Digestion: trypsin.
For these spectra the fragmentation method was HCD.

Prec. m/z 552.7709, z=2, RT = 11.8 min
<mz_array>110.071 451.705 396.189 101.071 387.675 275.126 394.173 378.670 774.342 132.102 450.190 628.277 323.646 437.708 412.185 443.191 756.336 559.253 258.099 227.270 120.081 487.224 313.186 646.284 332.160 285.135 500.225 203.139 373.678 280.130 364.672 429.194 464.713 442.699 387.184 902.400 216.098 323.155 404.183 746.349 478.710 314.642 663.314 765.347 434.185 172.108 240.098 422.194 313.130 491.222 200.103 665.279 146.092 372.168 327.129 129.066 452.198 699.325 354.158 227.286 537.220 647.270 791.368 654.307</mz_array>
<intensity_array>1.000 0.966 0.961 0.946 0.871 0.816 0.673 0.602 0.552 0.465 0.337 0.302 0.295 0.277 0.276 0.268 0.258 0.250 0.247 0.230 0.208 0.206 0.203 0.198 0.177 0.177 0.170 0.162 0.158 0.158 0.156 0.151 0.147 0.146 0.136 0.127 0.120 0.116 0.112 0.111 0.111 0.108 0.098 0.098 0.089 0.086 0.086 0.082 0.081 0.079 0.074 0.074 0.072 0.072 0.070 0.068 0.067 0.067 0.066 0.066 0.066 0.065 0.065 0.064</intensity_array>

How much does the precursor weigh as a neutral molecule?
1103.527 Da; that is (m/z − 1.00728) times 2.

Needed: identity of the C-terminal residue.
L/I, leucine or isoleucine.

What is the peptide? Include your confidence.
HHHFSQQAL (prob. 0.99)

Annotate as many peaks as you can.
101.07 [imm Q]; 110.07 [imm H]; 120.08 [imm F]; 132.10 [y1]; 172.11 [int QA-CO]; 200.10 [int QA]; 203.14 [y2]; 216.10 [int SQ]; 275.13 [b2]; 280.13 [b4 2+]; 285.14 [int HF]; 313.19 [y3-H2O]; 314.64 [b5-H2O 2+]; 323.65 [b5 2+]; 354.16 [int HFS-H2O]; 372.17 [int HFS]; 378.67 [b6-H2O 2+]; 387.68 [b6 2+]; 394.17 [b3-H2O]; 412.19 [b3]; 422.19 [int HHF]; 442.70 [b7-H2O 2+]; 443.19 [b7-NH3 2+]; 451.71 [b7 2+]; 478.71 [b8-NH3 2+]; 487.22 [b8 2+]; 491.22 [int FSQQ]; 500.23 [int HFSQ]; 559.25 [b4]; 628.28 [b5-H2O]; 646.28 [b5]; 746.35 [a6]; 756.34 [b6-H2O]; 774.34 [b6]; 902.40 [b7]

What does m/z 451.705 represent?
m/z 451.705 is labelled b7 2+, which refers to the first 7 residues (HHHFSQQ), charge 2+.

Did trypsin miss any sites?
None present.